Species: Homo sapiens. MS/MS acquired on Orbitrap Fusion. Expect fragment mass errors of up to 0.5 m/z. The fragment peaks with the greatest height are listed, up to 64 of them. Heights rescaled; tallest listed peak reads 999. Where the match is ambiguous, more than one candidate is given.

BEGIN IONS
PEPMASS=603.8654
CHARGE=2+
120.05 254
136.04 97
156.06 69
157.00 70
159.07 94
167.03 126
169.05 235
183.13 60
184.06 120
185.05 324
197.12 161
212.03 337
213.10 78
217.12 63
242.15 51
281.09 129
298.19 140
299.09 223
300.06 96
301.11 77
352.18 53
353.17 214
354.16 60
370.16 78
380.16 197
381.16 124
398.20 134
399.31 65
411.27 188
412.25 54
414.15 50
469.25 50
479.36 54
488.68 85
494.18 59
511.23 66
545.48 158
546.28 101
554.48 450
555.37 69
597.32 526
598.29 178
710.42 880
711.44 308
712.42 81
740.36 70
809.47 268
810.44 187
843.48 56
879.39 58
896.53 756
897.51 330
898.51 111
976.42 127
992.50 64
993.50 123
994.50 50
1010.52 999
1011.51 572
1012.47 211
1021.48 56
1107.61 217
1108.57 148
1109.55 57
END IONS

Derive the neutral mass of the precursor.
Neutral mass: 1205.716 Da; formula: (m/z − 1.00728) × 2.

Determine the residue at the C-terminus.
Arginine, i.e. R.

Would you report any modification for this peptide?
Yes, the following: a heavy SILAC label on R10.

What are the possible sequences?
VPNSVLWLLR[Label:13C(6)15N(4)]
Conf.: 99%
Other possibilities: nothing close

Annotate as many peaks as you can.
immonium W: 159.07
y(1)-H2O: 167.03
a(2): 169.05
y(1): 185.05
b(2): 197.12
y(2)-NH3: 281.09
y(2): 298.19
a(4): 370.16
b(4)-H2O: 380.16
b(4): 398.20
y(3): 411.27
y(3) M+1: 412.25
a(5): 469.25
b(5)-H2O: 479.36
y(9)-H2O++: 545.48
y(9)++: 554.48
y(4): 597.32
y(4) M+1: 598.29
y(5): 710.42
y(5) M+1: 711.44
y(6): 809.47
y(7): 896.53
y(7) M+1: 897.51
y(8)-H2O: 992.50
y(8)-NH3: 993.50
y(8)-NH3 M+1: 994.50
y(8): 1010.52
y(8) M+1: 1011.51
y(9): 1107.61
y(9) M+1: 1108.57

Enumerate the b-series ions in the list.
b2 and b4.